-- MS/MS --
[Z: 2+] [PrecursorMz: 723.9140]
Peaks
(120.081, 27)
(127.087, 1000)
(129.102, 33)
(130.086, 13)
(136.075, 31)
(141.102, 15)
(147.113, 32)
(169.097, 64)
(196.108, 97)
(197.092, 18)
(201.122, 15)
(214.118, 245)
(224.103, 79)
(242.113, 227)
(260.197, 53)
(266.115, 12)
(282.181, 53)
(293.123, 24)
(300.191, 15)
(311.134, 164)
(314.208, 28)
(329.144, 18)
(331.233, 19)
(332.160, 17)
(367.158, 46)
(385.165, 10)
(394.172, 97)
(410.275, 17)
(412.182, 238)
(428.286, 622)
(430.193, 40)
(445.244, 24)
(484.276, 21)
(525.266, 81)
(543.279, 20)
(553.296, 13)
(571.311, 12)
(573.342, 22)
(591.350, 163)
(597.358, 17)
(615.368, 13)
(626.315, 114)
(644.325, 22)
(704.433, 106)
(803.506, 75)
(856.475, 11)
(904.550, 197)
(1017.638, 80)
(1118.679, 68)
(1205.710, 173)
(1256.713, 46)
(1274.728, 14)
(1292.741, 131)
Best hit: (cam)-PSSTLTVLYPALK, probability 75%; else anything else, probability 25%
Assignments: [(127.087, "a1"), (428.286, "y4"), (214.118, "a2"), (412.182, "b4-H2O"), (242.113, "b2"), (904.550, "y8"), (1205.710, "y11"), (311.134, "b3-H2O"), (591.350, "y5"), (1292.741, "y12"), (626.315, "b6-H2O"), (704.433, "y6"), (525.266, "b5-H2O"), (1017.638, "y9"), (224.103, "b2-H2O"), (803.506, "y7"), (1118.679, "y10"), (169.097, "int PA"), (282.181, "int PAL"), (260.197, "y2"), (430.193, "b4"), (129.102, "y1-H2O"), (147.113, "y1"), (136.075, "immonium Y"), (314.208, "y3-NH3"), (445.244, "int LYPA"), (644.325, "b6"), (543.279, "b5"), (331.233, "y3"), (329.144, "b3"), (332.160, "int YPA"), (410.275, "y4-H2O"), (141.102, "int PA-CO"), (201.122, "int TV"), (1274.728, "y12-H2O"), (130.086, "y1-NH3"), (856.475, "b8")]

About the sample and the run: Sample species: Verticillium dahliae JR2. Sample conditions: strain: JR2; material: mycelium; medium: simulated xylem medium; time: 2 days; extract: GFP pull-down eluate. Enzyme used for proteolysis: trypsin. The mass spectrometer was Q Exactive HF. These are deconvoluted peaks, so an ion of higher charge, the precursor included, can appear at its 1+ m/z.